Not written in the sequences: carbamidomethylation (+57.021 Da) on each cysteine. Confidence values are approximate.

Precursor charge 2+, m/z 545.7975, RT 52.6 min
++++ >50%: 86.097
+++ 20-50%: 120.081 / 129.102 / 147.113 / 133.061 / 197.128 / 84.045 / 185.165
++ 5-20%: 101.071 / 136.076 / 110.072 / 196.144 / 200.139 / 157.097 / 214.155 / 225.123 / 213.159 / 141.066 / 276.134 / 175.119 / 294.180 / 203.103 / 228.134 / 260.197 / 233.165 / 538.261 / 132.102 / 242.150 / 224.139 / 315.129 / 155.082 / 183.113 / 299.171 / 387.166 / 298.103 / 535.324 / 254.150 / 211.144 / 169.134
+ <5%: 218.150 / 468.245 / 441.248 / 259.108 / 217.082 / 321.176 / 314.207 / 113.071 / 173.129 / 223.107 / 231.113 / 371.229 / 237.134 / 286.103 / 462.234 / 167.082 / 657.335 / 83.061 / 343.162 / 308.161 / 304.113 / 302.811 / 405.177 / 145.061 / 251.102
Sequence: QLGQEFQLK
Confidence: confident
Intensity explained: 49%
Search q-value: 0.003
From protein: DNA-directed RNA polymerase II subunit RPB4 (RPB4, P20433)
Neutral mass: 1089.580 Da
Marked peaks: 86.097 is immonium L/I, 120.081 is immonium F, 129.102 is y1-H2O, 147.113 is y1, 84.045 is immonium E-H2O, 101.071 is a1, 214.155 is a2, 225.123 is b2-NH3, 260.197 is y2, 538.261 is b5-H2O, 242.150 is b2, 224.139 is b2-H2O, 315.129 is int(GQE), 299.171 is b3, 387.166 is int(QEF-H2O), 535.324 is y4, 371.229 is y3-NH3, 405.177 is int(QEF)

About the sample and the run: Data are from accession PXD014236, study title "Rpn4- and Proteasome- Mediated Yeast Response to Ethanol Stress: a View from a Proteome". Species: Saccharomyces cerevisiae. The sample: medium: YPD. The proteins underwent trypsin digestion. Measurements were performed with Q Exactive HF as the instrument.